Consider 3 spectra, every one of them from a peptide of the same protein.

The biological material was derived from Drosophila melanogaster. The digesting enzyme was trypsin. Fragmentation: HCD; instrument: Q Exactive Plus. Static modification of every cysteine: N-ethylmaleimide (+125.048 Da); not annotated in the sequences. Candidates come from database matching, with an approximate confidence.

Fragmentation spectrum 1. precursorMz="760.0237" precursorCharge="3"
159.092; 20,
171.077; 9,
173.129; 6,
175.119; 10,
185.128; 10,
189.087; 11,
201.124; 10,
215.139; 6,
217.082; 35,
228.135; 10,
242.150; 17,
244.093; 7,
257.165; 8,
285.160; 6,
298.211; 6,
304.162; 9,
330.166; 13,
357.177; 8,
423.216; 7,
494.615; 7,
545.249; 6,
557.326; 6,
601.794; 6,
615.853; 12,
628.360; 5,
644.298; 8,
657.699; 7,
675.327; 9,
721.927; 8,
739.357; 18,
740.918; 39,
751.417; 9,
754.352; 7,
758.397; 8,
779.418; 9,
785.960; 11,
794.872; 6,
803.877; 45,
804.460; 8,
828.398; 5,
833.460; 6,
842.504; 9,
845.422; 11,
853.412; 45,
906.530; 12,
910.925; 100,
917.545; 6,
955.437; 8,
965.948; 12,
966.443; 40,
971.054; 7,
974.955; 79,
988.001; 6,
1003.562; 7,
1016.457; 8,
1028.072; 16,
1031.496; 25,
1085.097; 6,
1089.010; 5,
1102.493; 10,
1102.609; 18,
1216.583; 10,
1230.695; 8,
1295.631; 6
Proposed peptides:
- TDIQDVEQFLEDQRQEER (99%)
Peaks accounted for: 175.119: y1+, 189.087: a2+, 217.082: b2+, 242.150: internal IQ, 244.093: internal QD, 304.162: y2+, 330.166: b3+, 357.177: internal DIQ, 423.216: y6++, 545.249: y8++, 601.794: y9++, 675.327: y10++, 739.357: y11++, 754.352: precursor-NH3+++, 794.872: y12-H2O++, 803.877: y12++, 828.398: y6-NH3+, 845.422: y6+, 853.412: y13++, 910.925: y14++, 965.948: y15-H2O++, 966.443: y15-NH3++, 974.955: y15++, 1031.496: y16++, 1089.010: y17++

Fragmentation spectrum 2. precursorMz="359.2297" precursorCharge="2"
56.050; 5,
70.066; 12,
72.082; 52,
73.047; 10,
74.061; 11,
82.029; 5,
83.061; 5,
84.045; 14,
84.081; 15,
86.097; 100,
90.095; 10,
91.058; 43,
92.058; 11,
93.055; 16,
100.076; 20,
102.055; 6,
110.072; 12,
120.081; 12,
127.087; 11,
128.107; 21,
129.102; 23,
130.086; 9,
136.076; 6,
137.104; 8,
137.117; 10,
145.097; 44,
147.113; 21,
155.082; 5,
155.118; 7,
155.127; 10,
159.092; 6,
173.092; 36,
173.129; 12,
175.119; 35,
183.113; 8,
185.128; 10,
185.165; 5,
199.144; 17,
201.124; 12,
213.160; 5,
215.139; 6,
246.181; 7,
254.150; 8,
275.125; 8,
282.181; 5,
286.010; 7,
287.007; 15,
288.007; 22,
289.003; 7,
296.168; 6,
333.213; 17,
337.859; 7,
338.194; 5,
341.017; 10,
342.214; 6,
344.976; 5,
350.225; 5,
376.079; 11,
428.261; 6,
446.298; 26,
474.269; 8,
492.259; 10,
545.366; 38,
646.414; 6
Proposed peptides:
- ATVLSVK (99%)
Peaks accounted for: 72.082: imm V, 74.061: imm T, 84.081: imm K-NH3, 86.097: imm L/I, 129.102: y1-H2O+, 130.086: y1-NH3+, 145.097: a2+, 147.113: y1+, 155.082: b2-H2O+, 173.092: b2+, 173.129: internal TV-CO, 183.113: internal TV-H2O, 185.165: internal VL-CO, 201.124: internal TV, 213.160: internal VL, 215.139: y4-NH3++, 246.181: y2+, 254.150: b3-H2O+, 333.213: y3+, 350.225: precursor-H2O++, 446.298: y4+, 545.366: y5+, 646.414: y6+

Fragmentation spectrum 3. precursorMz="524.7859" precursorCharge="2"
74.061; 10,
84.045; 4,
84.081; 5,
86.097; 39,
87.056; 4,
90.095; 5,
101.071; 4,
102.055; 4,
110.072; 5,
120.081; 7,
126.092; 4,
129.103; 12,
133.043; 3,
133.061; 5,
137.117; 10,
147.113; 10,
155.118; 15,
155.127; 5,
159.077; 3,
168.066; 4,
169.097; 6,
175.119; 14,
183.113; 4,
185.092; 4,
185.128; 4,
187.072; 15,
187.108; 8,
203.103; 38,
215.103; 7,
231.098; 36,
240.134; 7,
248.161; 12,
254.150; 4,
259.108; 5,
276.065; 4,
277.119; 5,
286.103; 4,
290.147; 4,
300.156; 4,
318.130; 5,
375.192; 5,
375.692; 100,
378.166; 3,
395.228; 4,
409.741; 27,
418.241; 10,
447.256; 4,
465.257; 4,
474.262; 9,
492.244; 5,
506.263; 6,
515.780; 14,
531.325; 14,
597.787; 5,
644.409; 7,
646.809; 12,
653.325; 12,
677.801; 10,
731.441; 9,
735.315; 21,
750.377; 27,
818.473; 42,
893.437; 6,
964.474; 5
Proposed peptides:
- TESSLLKDR (99%)
Peaks accounted for: 74.061: a1+, 84.045: imm E-H2O, 84.081: imm K-NH3, 86.097: imm L/I, 102.055: imm E, 175.119: y1+, 203.103: a2+, 231.098: b2+, 290.147: y2+, 318.130: b3+, 409.741: y7++, 418.241: y3+, 465.257: y8-H2O++, 474.262: y8++, 515.780: precursor-H2O++, 531.325: y4+, 644.409: y5+, 731.441: y6+, 818.473: y7+

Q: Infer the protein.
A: Ribosome biogenesis protein NOP53 (CG1785, Q9W3C2).

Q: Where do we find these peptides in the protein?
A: TDIQDVEQFLEDQRQEER (24-41), ATVLSVK (65-71), TESSLLKDR (410-418).

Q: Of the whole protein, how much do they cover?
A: 7% of the sequence (34 out of 478 residues).